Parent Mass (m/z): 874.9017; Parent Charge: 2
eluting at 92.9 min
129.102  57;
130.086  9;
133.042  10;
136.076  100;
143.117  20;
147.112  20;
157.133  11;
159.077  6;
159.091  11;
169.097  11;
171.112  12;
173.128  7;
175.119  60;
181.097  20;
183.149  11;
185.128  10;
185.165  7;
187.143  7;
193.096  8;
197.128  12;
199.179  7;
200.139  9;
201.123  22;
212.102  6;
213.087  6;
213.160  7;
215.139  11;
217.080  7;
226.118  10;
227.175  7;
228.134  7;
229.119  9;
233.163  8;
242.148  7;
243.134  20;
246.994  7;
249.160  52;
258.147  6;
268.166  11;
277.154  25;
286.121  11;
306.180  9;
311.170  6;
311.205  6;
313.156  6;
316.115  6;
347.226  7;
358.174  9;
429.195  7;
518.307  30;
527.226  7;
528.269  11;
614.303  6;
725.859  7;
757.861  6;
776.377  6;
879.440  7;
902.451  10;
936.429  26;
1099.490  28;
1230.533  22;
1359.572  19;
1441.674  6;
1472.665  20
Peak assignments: 175.12 = y1, 518.31 = y4, 936.43 = y7, 1099.49 = y8, 1230.53 = y9, 1359.57 = y10, 1472.67 = y11, 277.15 = b2, 249.16 = a2, 199.18 = int IL-CO, 215.14 = int LE-CO, 227.18 = int IL, 243.13 = int LE, 133.04 = imm C(cam), 136.08 = imm Y
Best match: YILEMYC[Carbamidomethyl]EEPFVR
Chance of being right: 99%
Other contenders: none in contention
Modified residues: carbamidomethylation on C7
Molecular formula: C80H117N17O23S2
Precursor mass error: -3.5 ppm
Share of listed intensity explained: 47%
Backbone bonds with an ion: 7 of 12
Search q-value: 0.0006
From protein: Pseudouridylate synthase 1 homolog (PUS1, Q9Y606)
Species: Homo sapiens
Measured neutral mass: 1747.789 Da
Order not shown by the fragments: Y1-I2, C7-E9, P10-V12

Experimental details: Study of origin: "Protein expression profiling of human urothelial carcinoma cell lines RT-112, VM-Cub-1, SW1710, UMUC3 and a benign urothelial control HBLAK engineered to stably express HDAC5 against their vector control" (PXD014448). Sample origin: Homo sapiens. Sample conditions: strain: VM-CUB-1; material: cultured cells; genotype: HDAC5 overexpression (lentiviral); health: urothelial carcinoma; medium: DMEM GlutaMAX with 10% fetal calf serum. The sample was digested using trypsin. For these measurements the instrument was Q Exactive and fragmentation was done by HCD.